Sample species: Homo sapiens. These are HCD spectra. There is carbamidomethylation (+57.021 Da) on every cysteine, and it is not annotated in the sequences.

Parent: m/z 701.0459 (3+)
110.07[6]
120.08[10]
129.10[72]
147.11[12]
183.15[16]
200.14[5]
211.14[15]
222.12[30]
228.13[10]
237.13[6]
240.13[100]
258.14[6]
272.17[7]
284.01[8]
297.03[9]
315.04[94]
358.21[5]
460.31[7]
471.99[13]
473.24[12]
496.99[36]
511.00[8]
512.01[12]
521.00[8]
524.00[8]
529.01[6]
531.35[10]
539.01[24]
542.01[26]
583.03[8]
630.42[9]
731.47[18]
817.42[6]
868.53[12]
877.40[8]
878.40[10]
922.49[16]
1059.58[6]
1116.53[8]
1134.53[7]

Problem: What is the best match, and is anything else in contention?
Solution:
  EKPLFDSTTDVHTVASLLK [very high]

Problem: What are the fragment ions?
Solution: 240.13 b2-H2O | 129.10 y1-H2O | 731.47 y7 | 922.49 y17^2+ | 868.53 y8 | 147.11 y1 | 473.24 int. PLFD | 120.08 immonium F | 531.35 y5 | 630.42 y6 | 1116.53 b10-H2O | 1134.53 b10 | 460.31 y4 | 258.14 b2 | 110.07 immonium H | 817.42 b7 | 358.21 int. PLF

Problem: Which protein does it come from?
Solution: Rho GTPase-activating protein 22 (ARHGAP22, Q7Z5H3), residues 214 to 232.

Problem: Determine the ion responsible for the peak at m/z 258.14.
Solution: mz=258.14; ion=b2; description=the first 2 residues (EK), charge 1+

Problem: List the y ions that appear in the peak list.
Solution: y1, y4, y5, y6, y7, y8 and y17.